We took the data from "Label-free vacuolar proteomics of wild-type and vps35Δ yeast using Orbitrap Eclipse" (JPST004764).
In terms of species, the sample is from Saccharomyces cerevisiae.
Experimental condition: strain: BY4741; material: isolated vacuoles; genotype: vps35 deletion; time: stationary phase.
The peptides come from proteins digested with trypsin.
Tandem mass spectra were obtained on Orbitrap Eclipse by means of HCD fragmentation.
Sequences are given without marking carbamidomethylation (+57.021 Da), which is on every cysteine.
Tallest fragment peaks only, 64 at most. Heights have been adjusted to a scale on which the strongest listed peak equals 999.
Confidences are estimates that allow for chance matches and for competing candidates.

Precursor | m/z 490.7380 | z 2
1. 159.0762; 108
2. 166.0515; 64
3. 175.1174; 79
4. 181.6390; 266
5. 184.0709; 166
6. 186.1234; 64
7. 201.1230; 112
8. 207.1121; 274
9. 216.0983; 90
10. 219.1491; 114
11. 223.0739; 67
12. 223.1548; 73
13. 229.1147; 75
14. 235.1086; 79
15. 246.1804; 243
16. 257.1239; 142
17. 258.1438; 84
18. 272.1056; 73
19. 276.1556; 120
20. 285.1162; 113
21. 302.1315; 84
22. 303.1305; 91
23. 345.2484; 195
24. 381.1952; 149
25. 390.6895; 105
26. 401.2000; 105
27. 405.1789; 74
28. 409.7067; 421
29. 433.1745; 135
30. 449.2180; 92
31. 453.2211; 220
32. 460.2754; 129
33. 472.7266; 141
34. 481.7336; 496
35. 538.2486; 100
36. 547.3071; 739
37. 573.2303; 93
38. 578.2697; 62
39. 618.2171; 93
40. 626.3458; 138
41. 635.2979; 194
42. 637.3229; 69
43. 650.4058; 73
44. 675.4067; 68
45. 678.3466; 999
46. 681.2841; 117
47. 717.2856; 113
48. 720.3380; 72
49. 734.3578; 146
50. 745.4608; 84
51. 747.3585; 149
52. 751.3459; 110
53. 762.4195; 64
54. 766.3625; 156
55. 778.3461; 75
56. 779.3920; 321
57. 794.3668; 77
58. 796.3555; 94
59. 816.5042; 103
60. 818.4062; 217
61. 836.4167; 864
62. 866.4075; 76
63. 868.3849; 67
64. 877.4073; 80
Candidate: GSGTMSDVVK
Confidence: 0.99
Also possible: none
Elemental formula: C39H69N11O16S
Calculated monoisotopic mass: 979.4644 Da
Cleavages seen: 7 of 9
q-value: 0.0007
Protein's organism: Saccharomyces cerevisiae
Neutral mass: 979.461 Da
Specificity: one end was not made by the enzyme
Order not shown by the fragments: G1-S2, V9-K10
Peak identities:
246.1804: y2
345.2484: y3
460.2754: y4
547.3071: y5
678.3466: y6
779.3920: y7
836.4167: y8
303.1305: b4
381.1952: y7-H2O 2+
818.4062: y8-H2O
409.7067: y8-H2O 2+
453.2211: y9-H2O 2+
184.0709: b3-H2O
285.1162: b4-H2O
618.2171: b7-H2O
717.2856: b8-H2O
481.7336: parent-H2O 2+
159.0762: internal-GT
302.1315: internal-SDV
401.2000: internal-SDVV
433.1745: internal-MSDV